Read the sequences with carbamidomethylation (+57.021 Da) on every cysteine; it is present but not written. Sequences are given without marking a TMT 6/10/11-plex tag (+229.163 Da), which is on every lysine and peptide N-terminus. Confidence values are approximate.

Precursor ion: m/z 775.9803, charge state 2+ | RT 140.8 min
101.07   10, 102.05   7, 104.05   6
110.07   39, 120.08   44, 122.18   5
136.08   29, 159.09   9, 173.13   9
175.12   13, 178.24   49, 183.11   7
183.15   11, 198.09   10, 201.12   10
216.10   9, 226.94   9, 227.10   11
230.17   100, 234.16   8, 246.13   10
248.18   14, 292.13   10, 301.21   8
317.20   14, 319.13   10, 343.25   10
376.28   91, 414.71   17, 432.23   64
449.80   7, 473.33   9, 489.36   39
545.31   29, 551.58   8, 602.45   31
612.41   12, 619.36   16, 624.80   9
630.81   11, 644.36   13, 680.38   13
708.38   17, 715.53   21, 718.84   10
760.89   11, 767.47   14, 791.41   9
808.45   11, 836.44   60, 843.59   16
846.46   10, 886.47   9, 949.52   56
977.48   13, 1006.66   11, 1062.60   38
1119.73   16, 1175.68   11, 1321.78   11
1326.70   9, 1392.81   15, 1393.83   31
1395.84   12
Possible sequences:
1. SDLYQIILK (prob. 0.99)
Precursor error: -1.6 ppm; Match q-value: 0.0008; Peptide ends: one end was not made by the enzyme
Peaks accounted for:
101.07	imm. Q
136.08	imm. Y
230.17	cleaved tag
292.13	int YQ
317.20	b1
376.28	y1
432.23	b2
489.36	y2
545.31	b3
602.45	y3
680.38	a4
708.38	b4
715.53	y4
767.47	prec-NH3++
808.45	a5
836.44	b5
843.59	y5
949.52	b6
1006.66	y6
1062.60	b7
1119.73	y7
1175.68	b8

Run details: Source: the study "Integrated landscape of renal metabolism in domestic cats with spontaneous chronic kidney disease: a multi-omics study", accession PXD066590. The sample derives from Felis catus. Sample conditions: material: kidney cortex. The digesting enzyme was trypsin. Tandem mass spectra were obtained on Orbitrap Fusion Lumos.